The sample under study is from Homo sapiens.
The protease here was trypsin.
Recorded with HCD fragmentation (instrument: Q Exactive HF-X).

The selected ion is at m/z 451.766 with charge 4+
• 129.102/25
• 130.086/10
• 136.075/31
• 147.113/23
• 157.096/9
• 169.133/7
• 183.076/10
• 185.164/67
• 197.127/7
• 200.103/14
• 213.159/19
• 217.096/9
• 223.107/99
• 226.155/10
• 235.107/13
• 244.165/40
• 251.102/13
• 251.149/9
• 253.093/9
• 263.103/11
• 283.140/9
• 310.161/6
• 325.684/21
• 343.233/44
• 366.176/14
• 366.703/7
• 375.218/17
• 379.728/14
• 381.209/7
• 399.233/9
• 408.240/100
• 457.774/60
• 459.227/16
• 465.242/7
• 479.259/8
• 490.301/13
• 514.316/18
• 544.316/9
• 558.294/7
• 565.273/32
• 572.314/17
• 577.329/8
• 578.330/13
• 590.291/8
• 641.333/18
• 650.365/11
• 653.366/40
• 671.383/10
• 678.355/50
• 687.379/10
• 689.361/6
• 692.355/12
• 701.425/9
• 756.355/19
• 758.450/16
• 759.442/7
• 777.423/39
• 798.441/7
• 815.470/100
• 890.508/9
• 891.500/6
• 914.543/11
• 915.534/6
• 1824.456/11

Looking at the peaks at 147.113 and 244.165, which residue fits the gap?
Difference 97.052, in line with proline (P) (residue mass 97.053).

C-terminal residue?
Lysine (K).

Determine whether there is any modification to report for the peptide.
No modification to report.

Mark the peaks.
| m/z | ion |
|---|---|
| 129.102 | y1-H2O+ |
| 130.086 | y1-NH3+ |
| 147.113 | y1+ |
| 157.096 | int. VG |
| 183.076 | b2-NH3+ |
| 185.164 | int. LV-CO |
| 200.103 | b2+ |
| 213.159 | int. LV |
| 226.155 | y2-H2O+ |
| 244.165 | y2+ |
| 251.149 | int. IH |
| 253.093 | int. HD |
| 283.140 | b5++ |
| 366.176 | int. IHD |
| 379.728 | y7++ |
| 399.233 | y8-H2O++ |
| 408.240 | y8++ |
| 457.774 | y9++ |
| 465.242 | int. HDLV |
| 479.259 | int. IHDL |
| 514.316 | y10++ |
| 565.273 | b5+ |
| 650.365 | a6+ |
| 678.355 | b6+ |
| 701.425 | y6+ |
| 758.450 | y7+ |
| 777.423 | b7+ |
| 798.441 | y8-NH3+ |
| 815.470 | y8+ |
| 890.508 | b8+ |
| 914.543 | y9+ |

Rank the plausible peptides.
AQIHDLVLVGGSTRIPK [99%]

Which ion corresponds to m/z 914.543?
The signal at m/z 914.543 corresponds to y9+, namely the last 9 residues (VGGSTRIPK), charge 1+.

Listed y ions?
y1, y2, y6, y7, y8, y9 and y10.

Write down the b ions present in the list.
b2, b5, b6, b7 and b8.

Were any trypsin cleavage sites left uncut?
1 skipped, after R14.